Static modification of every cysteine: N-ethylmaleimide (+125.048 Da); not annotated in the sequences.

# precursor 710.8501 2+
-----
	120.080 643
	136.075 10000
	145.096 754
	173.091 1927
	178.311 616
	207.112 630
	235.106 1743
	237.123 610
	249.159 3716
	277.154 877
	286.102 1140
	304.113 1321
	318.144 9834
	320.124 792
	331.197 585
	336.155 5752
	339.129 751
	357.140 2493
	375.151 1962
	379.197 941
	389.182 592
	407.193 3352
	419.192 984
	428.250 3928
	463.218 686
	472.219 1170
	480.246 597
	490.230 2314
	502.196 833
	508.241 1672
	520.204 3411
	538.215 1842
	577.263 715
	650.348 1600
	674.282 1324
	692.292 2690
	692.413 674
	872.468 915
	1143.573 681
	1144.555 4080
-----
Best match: YLGGN(deam)SLESAPPSK, toss-up, 45%
Peak annotations:
136.075,Imm-Y
1144.555,y12
428.250,y4
249.159,a2
277.154,b2
331.197,y3

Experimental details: The study's record names Yarrowia lipolytica and Rhodotorula toruloides. Experimental condition: strain: IFO0880; material: cells; method: label-free data-dependent acquisition, Orbitrap Fusion Lumos. Digest: trypsin. These are HCD spectra.